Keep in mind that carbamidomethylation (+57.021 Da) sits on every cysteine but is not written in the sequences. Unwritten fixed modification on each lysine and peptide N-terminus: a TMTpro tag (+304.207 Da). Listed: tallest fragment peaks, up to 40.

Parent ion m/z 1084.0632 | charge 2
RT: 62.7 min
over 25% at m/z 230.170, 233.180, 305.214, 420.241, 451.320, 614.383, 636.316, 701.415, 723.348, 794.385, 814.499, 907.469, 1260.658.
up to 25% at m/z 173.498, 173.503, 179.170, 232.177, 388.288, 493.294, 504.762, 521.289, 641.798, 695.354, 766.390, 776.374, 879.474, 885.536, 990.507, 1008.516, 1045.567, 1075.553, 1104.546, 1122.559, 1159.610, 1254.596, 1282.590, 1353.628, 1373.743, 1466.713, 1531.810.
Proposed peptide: DTDSAITNCALSYK - very high
Calculated monoisotopic mass: 2166.1124 Da
Mass error: -0.2 ppm
Intensity explained: 88%
Precursor neutral mass: 2166.112 Da
Peak annotations: y1 = 451.320 | y2 = 614.383 | y3 = 701.415 | y4 = 814.499 | y5 = 885.536 | y6 = 1045.567 | y7 = 1159.610 | y8 = 1260.658 | y9 = 1373.743 | y11 = 1531.810 | b1 = 420.241 | b2 = 521.289 | b3 = 636.316 | b4 = 723.348 | b5 = 794.385 | b6 = 907.469 | b7 = 1008.516 | b8 = 1122.559 | b9 = 1282.590 | b10 = 1353.628 | b11 = 1466.713 | b5-H2O = 776.374 | b7-H2O = 990.507 | b8-H2O = 1104.546 | a2 = 493.294 | a4 = 695.354 | a5 = 766.390 | a6 = 879.474 | a9 = 1254.596 | prec-NH3^2+ = 1075.553 | intact tag = 305.214

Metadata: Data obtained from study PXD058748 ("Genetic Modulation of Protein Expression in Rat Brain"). organism=Rattus norvegicus. Sample conditions: material: whole brain. The protease used was trypsin. The measurements used Orbitrap Fusion as the mass spectrometer and HCD for fragmentation.